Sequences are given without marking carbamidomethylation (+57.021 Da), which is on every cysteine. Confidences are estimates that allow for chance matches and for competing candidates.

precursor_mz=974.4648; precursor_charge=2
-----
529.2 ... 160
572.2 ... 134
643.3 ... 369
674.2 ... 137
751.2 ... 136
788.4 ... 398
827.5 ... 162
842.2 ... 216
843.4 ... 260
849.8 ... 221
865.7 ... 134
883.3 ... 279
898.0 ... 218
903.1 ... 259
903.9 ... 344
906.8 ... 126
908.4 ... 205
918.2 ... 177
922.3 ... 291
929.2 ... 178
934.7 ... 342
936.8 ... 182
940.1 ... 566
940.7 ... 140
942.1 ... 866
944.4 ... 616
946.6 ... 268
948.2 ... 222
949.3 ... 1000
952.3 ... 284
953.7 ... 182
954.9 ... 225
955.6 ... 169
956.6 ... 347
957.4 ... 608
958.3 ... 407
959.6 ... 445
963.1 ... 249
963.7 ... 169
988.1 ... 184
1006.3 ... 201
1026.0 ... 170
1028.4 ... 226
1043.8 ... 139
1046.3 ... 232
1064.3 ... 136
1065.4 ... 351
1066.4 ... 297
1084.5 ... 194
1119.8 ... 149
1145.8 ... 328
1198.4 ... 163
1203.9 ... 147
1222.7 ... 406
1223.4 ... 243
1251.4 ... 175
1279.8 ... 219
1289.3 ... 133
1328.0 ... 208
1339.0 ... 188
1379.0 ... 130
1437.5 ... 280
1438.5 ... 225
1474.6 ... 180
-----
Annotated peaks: 883.3 (b7), 1028.4 (b8-H2O), 1046.3 (b8), 1065.4 (y9), 1066.4 (y9 13C), 1251.4 (y10), 1437.5 (y12), 1438.5 (y12 13C), 1474.6 (b12)
Top hit: YSFIGEWYDNQASLVR 90%
Modified residues: none; Elemental formula: C90H126N22O27; Explained intensity: 13%; Bond coverage: 5 of 15; Protein: DM10 domain-containing protein (PMACD_LOCUS3067, A0A821NW74); Residues: 25-40; Precursor neutral mass: 1946.915 Da; Order taken from the database: Y1-I4, G5-E6, D9-A12, S13-R16

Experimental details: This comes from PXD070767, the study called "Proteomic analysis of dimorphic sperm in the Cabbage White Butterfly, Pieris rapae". Organism(s): Pieris rapae rapae. Sperm from ejaculatory duct separated by panning in PBS with protease inhibitor, pelleted; tryptic peptides on 50 cm PepMap C18, 240 min gradient, Orbitrap Fusion Lumos DDA positive mode, CID MS2; label-free quantification in Proteome Discoverer 2.4. Experimental condition: health: wild-caught adult male. Enzymatic digestion was performed using trypsin. Mass spectrometer: Orbitrap Fusion Lumos. Fragmentation method: CID. Low-resolution MS/MS; allow 0.5 m/z on fragment masses.